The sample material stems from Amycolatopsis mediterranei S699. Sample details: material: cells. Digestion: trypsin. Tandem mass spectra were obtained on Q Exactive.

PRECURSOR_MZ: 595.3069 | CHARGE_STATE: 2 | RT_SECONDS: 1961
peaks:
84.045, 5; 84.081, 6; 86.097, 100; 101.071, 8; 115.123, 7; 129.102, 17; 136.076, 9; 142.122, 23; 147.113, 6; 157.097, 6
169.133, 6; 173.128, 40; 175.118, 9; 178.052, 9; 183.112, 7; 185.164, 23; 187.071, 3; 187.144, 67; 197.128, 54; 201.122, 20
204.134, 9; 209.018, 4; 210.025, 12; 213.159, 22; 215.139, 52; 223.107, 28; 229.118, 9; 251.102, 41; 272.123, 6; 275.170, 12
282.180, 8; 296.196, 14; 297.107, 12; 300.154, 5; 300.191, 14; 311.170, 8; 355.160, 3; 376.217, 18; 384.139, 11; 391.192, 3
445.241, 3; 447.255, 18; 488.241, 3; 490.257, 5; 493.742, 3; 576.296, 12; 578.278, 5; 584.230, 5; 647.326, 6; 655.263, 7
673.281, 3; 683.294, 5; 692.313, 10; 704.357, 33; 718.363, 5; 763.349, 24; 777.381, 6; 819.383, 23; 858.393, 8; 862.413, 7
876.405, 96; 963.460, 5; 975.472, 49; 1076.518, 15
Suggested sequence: ITVGDGAEATAGK (very high)
Modifications: none; Chemical formula: C49H84N14O20; Calculated mass: 1188.5986 Da; Share of listed intensity explained: 66%; Bonds covered: 12 of 12; Observed mass: 1188.599 Da; Order not fixed by the main ion series: none
Labelled peaks:
ion	m/z
Imm-E-H2O	84.045
Imm-K-NH3	84.081
Imm-L/I	86.097
y1-H2O	129.102
y1	147.113
internal VG	157.097
internal TV-CO	173.128
internal TV-H2O	183.112
a2	187.144
b2-H2O	197.128
internal TV	201.122
y2	204.134
b2	215.139
internal VGD	272.123
y3	275.170
b3-H2O	296.196
y4	376.217
y5	447.255
y11(2+)	488.241
y6	576.296
y7	647.326
y8	704.357
y9	819.383
y10-H2O	858.393
y10	876.405
y11	975.472
y12	1076.518